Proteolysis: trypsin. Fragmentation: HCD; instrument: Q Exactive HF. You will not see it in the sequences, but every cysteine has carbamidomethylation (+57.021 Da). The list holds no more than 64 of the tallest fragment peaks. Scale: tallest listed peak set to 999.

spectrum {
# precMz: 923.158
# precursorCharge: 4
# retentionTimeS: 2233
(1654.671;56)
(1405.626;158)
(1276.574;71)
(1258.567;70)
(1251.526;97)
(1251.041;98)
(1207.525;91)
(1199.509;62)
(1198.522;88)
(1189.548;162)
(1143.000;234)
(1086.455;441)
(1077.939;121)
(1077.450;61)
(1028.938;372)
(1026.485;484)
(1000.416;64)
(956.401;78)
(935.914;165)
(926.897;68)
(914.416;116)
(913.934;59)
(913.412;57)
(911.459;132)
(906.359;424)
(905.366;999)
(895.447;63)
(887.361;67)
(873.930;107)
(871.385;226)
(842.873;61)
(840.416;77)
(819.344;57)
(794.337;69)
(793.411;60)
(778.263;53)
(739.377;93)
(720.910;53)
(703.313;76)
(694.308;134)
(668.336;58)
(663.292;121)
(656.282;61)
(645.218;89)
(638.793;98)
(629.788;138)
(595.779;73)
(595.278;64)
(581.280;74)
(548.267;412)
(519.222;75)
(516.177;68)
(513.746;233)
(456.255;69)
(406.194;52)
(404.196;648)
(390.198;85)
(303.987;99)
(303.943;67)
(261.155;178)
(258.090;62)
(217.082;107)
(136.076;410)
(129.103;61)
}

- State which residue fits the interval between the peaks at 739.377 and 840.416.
  A difference of 101.039 is observed; it matches threonine (T), residue mass 101.048.

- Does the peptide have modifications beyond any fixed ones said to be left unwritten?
  No reportable modification.

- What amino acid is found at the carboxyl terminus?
  It is lysine (K).

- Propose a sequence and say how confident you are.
  1. LGERPDATADYSELDGEEGTEQQLEHYHDPCK	99%

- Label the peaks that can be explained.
  * 129.103 = y1-18
* 136.076 = immonium Y
* 217.082 = internal SE
* 258.090 = internal PC
* 404.196 = y3
* 456.255 = b4
* 513.746 = b10^2+
* 519.222 = y4
* 595.278 = b11^2+
* 595.779 = b11^2+ isotope
* 629.788 = b12-18^2+
* 638.793 = b12^2+
* 656.282 = y5
* 668.336 = b6
* 694.308 = b13-18^2+
* 703.313 = b13^2+
* 739.377 = b7
* 819.344 = y6
* 840.416 = b8
* 842.873 = y13^2+
* 871.385 = y14^2+
* 911.459 = b9
* 926.897 = y15-18^2+
* 935.914 = y15^2+
* 956.401 = y7
* 1000.416 = y16^2+
* 1026.485 = b10
* 1028.938 = y17^2+
* 1077.450 = y18-18^2+
* 1077.939 = y18-17^2+
* 1086.455 = y18^2+
* 1143.000 = y19^2+
* 1189.548 = b11
* 1198.522 = y9
* 1207.525 = y20^2+
* 1251.041 = y21^2+
* 1258.567 = b12-18
* 1276.574 = b12
* 1405.626 = b13